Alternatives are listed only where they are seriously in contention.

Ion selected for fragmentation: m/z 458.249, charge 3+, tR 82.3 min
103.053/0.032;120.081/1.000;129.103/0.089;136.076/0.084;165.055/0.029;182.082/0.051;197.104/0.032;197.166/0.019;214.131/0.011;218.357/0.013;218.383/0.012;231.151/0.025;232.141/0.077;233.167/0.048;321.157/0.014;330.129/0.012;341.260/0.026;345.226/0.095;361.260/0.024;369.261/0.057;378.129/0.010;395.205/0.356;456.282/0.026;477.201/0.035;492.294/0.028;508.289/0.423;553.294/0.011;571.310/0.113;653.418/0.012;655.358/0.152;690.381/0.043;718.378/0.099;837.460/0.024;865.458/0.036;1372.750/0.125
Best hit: KIVDDFFIGRY (confidence 0.99)
Modifications: none
Source protein: Transmembrane protein 218 (TMEM218, A2RU14)
Location: 71-81
Organism: Homo sapiens
Measured neutral mass: 1371.725 Da
Identified fragments:
103.053/0.032 n/a;120.081/1.000 immonium F;129.103/0.089 n/a;136.076/0.084 immonium Y;165.055/0.029 n/a;182.082/0.051 y1;197.104/0.032 n/a;197.166/0.019 n/a;214.131/0.011 GR internal;218.357/0.013 n/a;218.383/0.012 n/a;231.151/0.025 n/a;232.141/0.077 n/a;233.167/0.048 n/a;321.157/0.014 y2-NH3;330.129/0.012 VDD internal;341.260/0.026 b3;345.226/0.095 n/a;361.260/0.024 n/a;369.261/0.057 n/a;378.129/0.010 DDF internal;395.205/0.356 y3;456.282/0.026 b4;477.201/0.035 VDDF internal;492.294/0.028 n/a;508.289/0.423 y4;553.294/0.011 b5-H2O;571.310/0.113 b5;653.418/0.012 n/a;655.358/0.152 y5;690.381/0.043 a6;718.378/0.099 b6;837.460/0.024 n/a;865.458/0.036 b7;1372.750/0.125 n/a

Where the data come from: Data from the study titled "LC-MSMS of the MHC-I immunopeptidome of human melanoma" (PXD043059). The biological source of the sample is Homo sapiens. Digestion: none; peptides measured without protease treatment. Which instrument? orbitrap.